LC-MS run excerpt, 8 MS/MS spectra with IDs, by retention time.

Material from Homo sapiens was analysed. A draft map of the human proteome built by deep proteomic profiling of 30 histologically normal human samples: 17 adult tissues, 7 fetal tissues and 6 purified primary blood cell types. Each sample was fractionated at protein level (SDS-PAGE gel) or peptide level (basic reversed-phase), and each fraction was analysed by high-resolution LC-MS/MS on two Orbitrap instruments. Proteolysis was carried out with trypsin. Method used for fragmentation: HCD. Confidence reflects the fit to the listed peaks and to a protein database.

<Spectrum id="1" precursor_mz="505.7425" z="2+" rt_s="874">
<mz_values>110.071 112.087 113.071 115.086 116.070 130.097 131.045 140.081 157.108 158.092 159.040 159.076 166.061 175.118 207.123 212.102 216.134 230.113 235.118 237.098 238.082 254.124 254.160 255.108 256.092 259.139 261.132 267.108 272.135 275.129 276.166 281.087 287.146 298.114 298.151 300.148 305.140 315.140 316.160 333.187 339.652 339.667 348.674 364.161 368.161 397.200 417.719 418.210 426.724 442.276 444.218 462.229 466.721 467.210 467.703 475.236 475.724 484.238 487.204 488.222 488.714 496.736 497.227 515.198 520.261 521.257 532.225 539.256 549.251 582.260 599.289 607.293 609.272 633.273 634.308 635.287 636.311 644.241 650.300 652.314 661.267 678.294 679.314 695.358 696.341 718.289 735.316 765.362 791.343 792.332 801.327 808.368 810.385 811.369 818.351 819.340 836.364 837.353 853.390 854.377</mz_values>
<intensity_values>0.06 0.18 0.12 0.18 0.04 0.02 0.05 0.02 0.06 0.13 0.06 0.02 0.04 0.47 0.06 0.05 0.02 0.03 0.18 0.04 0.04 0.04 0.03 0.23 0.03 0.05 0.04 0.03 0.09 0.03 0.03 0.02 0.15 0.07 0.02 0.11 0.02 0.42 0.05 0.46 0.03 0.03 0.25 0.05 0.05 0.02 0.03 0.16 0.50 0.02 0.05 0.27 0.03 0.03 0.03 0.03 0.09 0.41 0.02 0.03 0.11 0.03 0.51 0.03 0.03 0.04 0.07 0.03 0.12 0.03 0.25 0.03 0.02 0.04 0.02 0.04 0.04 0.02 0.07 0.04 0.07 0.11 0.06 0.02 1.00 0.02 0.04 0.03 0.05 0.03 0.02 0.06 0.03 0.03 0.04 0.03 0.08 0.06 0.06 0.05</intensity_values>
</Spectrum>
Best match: (carb)-DRPHEGTR
Confidence: 0.99
Cleavages seen: 7 of 7
Protein's organism: Homo sapiens
Interpreted peaks: H immonium 110.07, R-NH3 immonium 112.09, a1 131.05, y1-H2O 157.11, y1-NH3 158.09, b1 159.04, internal GT 159.08, y1 175.12, internal PH-CO 207.12, internal PH 235.12, internal RP 254.16, y2-NH3 259.14, internal HE 267.11, b4 2+ 275.13, y2 276.17, a2 287.15, b2-NH3 298.11, y5 2+ 300.15, b2 315.14, y3-NH3 316.16, y3 333.19, b5 2+ 339.65, y6-H2O 2+ 339.67, y6 2+ 348.67, internal PHE 364.16, b6 2+ 368.16, y7-H2O 2+ 417.72, y7-NH3 2+ 418.21, y7 2+ 426.72, y4-H2O 444.22, y4 462.23, precursor-H2O 2+ 496.74, precursor-NH3 2+ 497.23, internal RPHE 520.26, a4 521.26, b4-NH3 532.23, b4 549.25, y5-NH3 582.26, y5 599.29, a5 650.30, b5-NH3 661.27, b5 678.29, y6-NH3 679.31, y6 696.34, b6-NH3 718.29, b6 735.32, a7 808.37, b7-H2O 818.35, b7-NH3 819.34, b7 836.36

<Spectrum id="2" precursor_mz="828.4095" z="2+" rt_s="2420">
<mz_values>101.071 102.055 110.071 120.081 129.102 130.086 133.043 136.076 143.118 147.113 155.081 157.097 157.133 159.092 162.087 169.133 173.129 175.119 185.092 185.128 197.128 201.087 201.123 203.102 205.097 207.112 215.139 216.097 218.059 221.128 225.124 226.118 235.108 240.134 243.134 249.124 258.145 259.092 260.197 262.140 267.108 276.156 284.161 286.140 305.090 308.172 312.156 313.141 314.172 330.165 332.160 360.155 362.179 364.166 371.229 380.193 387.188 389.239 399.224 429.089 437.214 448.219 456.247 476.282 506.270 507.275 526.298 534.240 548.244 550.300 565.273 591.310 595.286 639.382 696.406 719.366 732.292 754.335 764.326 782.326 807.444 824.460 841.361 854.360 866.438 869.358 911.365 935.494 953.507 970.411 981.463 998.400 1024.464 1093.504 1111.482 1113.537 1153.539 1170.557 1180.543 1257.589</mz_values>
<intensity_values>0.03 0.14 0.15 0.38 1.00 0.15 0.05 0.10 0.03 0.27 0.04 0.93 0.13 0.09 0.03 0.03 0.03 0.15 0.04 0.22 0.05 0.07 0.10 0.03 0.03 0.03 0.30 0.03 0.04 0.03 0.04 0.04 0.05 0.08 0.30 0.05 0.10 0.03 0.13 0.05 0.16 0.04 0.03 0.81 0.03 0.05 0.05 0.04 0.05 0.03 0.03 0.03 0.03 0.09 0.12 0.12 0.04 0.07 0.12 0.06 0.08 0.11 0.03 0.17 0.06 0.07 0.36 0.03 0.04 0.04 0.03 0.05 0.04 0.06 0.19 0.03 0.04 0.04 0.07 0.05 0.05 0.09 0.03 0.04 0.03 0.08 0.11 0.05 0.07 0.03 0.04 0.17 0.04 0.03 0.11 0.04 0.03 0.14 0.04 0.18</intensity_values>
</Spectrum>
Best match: (carb)-LELSGC(cam)EQGLHEIK
Confidence: 0.99
Cleavages seen: 13 of 13
Protein's organism: Homo sapiens
Interpreted peaks: Q immonium 101.07, E immonium 102.06, H immonium 110.07, a1 129.10, y1-NH3 130.09, C(cam) immonium 133.04, y1 147.11, b1 157.10, internal LS-CO 173.13, internal LS 201.12, internal EL-CO 215.14, internal GC(cam) 218.06, internal EL-H2O 225.12, internal EL 243.13, a2 258.15, y2 260.20, internal HE 267.11, b2 286.14, internal SGC(cam) 305.09, internal GLH 308.17, internal ELS-H2O 312.16, internal ELS 330.17, a3 371.23, internal LHE 380.19, internal ELSG 387.19, y3 389.24, b3 399.22, internal GLHE 437.21, y4 526.30, y5 639.38, y6 696.41, y7 824.46, y8-H2O 935.49, y8 953.51, y9 1113.54, y10-NH3 1153.54, y10 1170.56, y11 1257.59

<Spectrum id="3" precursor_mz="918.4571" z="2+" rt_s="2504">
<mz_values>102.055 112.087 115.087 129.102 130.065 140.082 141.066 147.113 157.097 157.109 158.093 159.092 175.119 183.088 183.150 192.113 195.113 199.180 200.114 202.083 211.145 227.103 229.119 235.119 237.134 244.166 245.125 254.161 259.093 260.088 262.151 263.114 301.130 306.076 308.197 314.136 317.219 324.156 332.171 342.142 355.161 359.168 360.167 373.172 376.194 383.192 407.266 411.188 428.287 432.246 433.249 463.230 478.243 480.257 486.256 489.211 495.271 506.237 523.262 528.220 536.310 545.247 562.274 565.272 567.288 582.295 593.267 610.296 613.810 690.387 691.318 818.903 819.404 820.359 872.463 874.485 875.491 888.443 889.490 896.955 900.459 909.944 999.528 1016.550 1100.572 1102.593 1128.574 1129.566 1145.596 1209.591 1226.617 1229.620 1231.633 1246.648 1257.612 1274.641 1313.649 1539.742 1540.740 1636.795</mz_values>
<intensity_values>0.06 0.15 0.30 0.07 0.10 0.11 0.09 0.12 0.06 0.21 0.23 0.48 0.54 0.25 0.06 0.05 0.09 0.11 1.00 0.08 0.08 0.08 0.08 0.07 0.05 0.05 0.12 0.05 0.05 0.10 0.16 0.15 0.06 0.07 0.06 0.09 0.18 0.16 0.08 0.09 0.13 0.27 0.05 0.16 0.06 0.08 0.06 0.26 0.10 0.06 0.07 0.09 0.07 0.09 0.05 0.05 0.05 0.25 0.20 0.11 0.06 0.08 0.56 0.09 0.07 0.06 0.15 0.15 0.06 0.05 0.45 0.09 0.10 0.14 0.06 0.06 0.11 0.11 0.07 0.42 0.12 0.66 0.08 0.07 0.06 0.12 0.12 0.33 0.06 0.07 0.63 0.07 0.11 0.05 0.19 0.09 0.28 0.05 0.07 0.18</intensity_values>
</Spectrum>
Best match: (carb)-RPPESPPIVEEWNSR
Confidence: 0.99
Cleavages seen: 11 of 14
Interpreted peaks: E immonium 102.06, R-NH3 immonium 112.09, y1-H2O 157.11, y1-NH3 158.09, W immonium 159.09, y1 175.12, internal PI-CO 183.15, internal PP 195.11, b1 200.11, internal NS 202.08, internal PI 211.15, internal PE 227.10, internal VE 229.12, y2-NH3 245.13, internal EE 259.09, y2 262.15, internal WN 301.13, internal PPI 308.20, internal PES 314.14, internal PPE 324.16, y3-NH3 359.17, y3 376.19, internal PPIV 407.27, internal PPES 411.19, a4 495.27, b4-NH3 506.24, b4 523.26, internal PPIVE 536.31, y4-NH3 545.25, y4 562.27, a5 582.30, b5-NH3 593.27, b5 610.30, y10 2+ 613.81, y5 691.32, y14 2+ 818.90, y14 2+ 13C 819.40, y6 820.36, b8-NH3 900.46, precursor-NH3 2+ 909.94, b9-NH3 999.53, b9 1016.55, b10-NH3 1128.57, y9 1129.57, b10 1145.60, y10-NH3 1209.59, y10 1226.62, a11 1246.65, b11-NH3 1257.61, b11 1274.64, y11 1313.65, y13 1539.74, y13 13C 1540.74, y14 1636.80

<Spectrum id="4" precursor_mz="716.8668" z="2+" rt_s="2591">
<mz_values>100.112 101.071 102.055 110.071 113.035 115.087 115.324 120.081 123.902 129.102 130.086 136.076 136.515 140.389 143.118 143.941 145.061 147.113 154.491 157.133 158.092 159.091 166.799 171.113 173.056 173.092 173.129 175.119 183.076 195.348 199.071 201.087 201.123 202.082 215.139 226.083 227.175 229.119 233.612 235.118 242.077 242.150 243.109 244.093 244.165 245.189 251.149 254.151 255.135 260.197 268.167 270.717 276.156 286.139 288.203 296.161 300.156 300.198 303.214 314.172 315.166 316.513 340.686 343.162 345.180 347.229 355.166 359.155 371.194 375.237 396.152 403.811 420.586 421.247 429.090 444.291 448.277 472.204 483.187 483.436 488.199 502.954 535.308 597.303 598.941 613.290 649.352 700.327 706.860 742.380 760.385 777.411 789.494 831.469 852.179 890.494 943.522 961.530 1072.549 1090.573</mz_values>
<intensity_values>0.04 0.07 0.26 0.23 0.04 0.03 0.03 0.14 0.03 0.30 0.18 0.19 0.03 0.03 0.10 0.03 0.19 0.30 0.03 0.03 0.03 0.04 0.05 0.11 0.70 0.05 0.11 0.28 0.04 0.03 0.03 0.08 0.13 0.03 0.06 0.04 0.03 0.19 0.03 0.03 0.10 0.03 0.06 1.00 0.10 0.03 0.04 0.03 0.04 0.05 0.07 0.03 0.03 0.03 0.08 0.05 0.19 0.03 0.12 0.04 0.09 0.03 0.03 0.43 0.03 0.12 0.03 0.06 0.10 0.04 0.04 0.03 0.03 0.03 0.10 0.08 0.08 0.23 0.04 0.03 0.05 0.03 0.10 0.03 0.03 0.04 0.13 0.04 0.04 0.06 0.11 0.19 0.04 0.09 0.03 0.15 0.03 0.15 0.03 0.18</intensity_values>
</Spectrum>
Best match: (carb)-EAVEAIQNSTSIK
Confidence: 0.99
Cleavages seen: 12 of 12
Protein's organism: Homo sapiens
Interpreted peaks: Q immonium 101.07, E immonium 102.06, y1-H2O 129.10, y1-NH3 130.09, internal AV-CO 143.12, a1 145.06, y1 147.11, internal AV 171.11, b1 173.06, internal EA-CO 173.09, internal SI-CO 173.13, internal EA-H2O 183.08, internal EA 201.09, internal SI 201.12, internal NS 202.08, b2-H2O 226.08, internal VE 229.12, internal IQ 242.15, internal QN 243.11, b2 244.09, y2 260.20, internal EAI-H2O 296.16, internal AVE 300.16, internal EAI 314.17, a3 315.17, b3 343.16, y3 347.23, internal AVEA 371.19, y4 448.28, b4 472.20, y5 535.31, y6 649.35, y7-NH3 760.39, y7 777.41, y8 890.49, y9-H2O 943.52, y9 961.53, y10 1090.57

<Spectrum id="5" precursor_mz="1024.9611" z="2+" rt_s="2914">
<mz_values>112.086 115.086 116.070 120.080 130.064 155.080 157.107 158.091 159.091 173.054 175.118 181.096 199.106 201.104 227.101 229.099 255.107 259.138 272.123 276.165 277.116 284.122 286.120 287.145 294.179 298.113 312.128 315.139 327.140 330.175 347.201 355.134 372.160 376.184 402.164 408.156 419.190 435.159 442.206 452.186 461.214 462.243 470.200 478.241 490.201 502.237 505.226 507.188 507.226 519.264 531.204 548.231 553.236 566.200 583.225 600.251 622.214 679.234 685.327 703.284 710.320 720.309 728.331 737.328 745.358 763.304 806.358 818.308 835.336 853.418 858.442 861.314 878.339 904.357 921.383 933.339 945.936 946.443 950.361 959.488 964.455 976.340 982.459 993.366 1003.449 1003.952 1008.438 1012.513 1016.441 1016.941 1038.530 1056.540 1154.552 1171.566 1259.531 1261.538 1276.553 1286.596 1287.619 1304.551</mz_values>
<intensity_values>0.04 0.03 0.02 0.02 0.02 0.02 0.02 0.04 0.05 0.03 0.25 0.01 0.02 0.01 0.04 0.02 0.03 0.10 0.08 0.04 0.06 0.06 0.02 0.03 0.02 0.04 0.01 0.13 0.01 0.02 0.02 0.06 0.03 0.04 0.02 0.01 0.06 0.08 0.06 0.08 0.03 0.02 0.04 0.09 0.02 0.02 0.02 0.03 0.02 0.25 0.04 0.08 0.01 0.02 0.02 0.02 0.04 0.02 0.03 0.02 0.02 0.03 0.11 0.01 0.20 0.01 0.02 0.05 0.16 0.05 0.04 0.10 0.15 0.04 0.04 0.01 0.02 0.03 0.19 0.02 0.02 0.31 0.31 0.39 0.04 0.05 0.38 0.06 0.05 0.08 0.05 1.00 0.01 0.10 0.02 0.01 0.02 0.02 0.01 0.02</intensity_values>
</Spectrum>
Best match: (carb)-DRGPMYDDPTLPEGWTR
Confidence: 0.99
Cleavages seen: 14 of 16
Protein's organism: Homo sapiens
Interpreted peaks: R-NH3 immonium 112.09, internal GP 155.08, y1-H2O 157.11, y1-NH3 158.09, W immonium 159.09, y1 175.12, internal PT-H2O 181.10, internal PT 199.11, internal PM-CO 201.10, internal PE 227.10, internal PM 229.10, y2-NH3 259.14, y2 276.17, internal PEG 284.12, internal GPM 286.12, a2 287.15, b2-NH3 298.11, b2 315.14, b3-NH3 355.13, b3 372.16, b4-NH3 452.19, y3 462.24, internal PEGW 470.20, y4-NH3 502.24, internal PMYD 507.19, y4 519.26, b5-NH3 583.23, b5 600.25, internal PMYDD 622.21, y6-NH3 728.33, y6 745.36, y7 858.44, b7-NH3 861.31, b7 878.34, y16 2+ 945.94, y16 2+ 13C 946.44, y8 959.49, b8-NH3 976.34, b8 993.37, precursor-NH3 2+ 1016.44, precursor-NH3 2+ 13C 1016.94, y9-H2O 1038.53, y9 1056.54, y10 1171.57, a11 1276.55, y11 1286.60, b11 1304.55

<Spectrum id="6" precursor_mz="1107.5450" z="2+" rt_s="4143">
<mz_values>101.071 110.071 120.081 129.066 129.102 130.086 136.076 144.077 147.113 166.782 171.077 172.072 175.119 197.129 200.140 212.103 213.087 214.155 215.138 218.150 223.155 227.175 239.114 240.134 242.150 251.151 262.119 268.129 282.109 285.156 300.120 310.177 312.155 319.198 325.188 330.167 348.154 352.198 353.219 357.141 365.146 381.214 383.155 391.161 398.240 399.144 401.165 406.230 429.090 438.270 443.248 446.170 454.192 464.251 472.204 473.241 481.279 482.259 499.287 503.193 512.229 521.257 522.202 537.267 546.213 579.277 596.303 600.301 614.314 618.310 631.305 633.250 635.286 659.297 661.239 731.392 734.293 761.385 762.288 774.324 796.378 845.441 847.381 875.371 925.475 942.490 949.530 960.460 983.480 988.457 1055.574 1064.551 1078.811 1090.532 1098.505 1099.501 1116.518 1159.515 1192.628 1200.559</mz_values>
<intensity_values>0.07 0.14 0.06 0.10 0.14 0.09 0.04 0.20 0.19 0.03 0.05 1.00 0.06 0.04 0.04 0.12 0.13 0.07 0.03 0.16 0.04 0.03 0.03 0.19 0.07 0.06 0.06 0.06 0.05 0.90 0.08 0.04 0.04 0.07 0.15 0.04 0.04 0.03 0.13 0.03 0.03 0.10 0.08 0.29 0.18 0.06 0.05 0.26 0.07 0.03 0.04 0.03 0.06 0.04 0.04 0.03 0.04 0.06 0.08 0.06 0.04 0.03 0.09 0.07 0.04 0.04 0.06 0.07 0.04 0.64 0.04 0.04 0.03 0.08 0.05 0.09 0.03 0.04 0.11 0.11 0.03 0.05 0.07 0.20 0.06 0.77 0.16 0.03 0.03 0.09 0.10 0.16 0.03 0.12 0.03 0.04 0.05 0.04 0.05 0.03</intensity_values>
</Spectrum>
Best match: (carb)-QLLTDFC(cam)THLPNLPDSTAK
Confidence: 0.99
Cleavages seen: 17 of 18
Protein's organism: Homo sapiens
Interpreted peaks: Q immonium 101.07, H immonium 110.07, F immonium 120.08, y1-H2O 129.10, y1-NH3 130.09, a1 144.08, y1 147.11, b1 172.07, internal LT-H2O 197.13, y2-H2O 200.14, internal PN 212.10, internal PD 213.09, internal LT 215.14, y2 218.15, internal HL-CO 223.16, internal LL 227.18, internal TH 239.11, internal HL 251.15, b2-NH3 268.13, internal PDS-H2O 282.11, b2 285.16, internal PDS 300.12, internal LTD-H2O 312.16, y3 319.20, internal LPN 325.19, internal LTD 330.17, internal THL 352.20, b3-NH3 381.21, b3 398.24, internal C(cam)TH 399.14, internal PDST 401.17, y4 406.23, internal LPNL 438.27, internal LLTD 443.25, internal PDSTA 472.20, b4-H2O 481.28, b4-NH3 482.26, b4 499.29, internal C(cam)THL 512.23, y5 521.26, internal PNLPD 537.27, internal FC(cam)TH 546.21, b5-H2O 596.30, y6-H2O 600.30, b5 614.31, y6 618.31, y7 731.39, b6 761.39, y8 845.44, y9 942.49, y10 1055.57, b9 1159.52, y11 1192.63

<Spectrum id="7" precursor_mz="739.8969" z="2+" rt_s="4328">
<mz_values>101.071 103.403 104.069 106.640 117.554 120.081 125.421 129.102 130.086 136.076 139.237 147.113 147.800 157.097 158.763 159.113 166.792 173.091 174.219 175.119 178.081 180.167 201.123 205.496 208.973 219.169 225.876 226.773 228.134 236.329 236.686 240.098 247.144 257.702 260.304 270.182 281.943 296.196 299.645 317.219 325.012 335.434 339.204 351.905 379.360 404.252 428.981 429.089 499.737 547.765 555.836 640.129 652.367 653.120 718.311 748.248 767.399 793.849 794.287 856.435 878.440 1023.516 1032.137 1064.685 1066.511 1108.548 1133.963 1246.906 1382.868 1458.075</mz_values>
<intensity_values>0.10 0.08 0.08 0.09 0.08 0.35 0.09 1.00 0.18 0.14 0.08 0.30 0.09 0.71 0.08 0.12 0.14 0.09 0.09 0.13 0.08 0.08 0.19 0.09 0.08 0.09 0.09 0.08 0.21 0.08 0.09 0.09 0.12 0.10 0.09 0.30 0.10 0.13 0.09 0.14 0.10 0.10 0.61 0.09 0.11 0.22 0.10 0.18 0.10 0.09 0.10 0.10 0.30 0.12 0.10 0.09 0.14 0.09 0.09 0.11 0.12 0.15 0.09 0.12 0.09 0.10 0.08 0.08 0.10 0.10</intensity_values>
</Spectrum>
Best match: (carb)-LLSVQQDFTSGLK
Confidence: 0.99
Cleavages seen: 8 of 12
Protein's organism: Homo sapiens
Interpreted peaks: Q immonium 101.07, F immonium 120.08, a1 129.10, y1-NH3 130.09, y1 147.11, b1 157.10, internal LS 201.12, internal VQ 228.13, b2 270.18, y3 317.22, b3-H2O 339.20, y4 404.25, y6 652.37, y7 767.40, y9 1023.52

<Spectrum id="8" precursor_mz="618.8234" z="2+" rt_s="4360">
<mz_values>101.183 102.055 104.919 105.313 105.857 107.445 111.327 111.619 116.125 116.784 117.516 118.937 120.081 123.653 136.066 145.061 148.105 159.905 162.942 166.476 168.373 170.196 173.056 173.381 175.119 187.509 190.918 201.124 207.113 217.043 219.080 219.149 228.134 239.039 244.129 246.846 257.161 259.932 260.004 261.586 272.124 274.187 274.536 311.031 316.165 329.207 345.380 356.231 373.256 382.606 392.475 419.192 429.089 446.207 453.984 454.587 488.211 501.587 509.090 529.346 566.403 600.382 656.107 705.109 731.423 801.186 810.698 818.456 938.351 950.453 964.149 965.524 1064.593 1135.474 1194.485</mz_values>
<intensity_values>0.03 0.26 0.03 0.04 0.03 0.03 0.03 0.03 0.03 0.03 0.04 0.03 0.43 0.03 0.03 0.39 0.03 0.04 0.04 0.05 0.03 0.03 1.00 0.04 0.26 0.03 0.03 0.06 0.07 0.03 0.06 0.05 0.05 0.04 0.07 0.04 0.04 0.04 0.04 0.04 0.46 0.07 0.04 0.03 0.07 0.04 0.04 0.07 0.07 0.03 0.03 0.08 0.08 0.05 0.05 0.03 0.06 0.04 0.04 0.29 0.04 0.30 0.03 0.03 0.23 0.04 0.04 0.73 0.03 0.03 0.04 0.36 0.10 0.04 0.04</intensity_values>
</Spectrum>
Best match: (carb)-EVFSMAGVVVR
Confidence: 0.99
Cleavages seen: 9 of 10
Protein's organism: Homo sapiens
Interpreted peaks: E immonium 102.06, F immonium 120.08, a1 145.06, b1 173.06, y1 175.12, internal SM 219.08, internal AGV 228.13, a2 244.13, y2-NH3 257.16, b2 272.12, y2 274.19, y3-NH3 356.23, y3 373.26, b3 419.19, b4-H2O 488.21, y5 529.35, y6 600.38, y7 731.42, y8 818.46, y9 965.52, y10 1064.59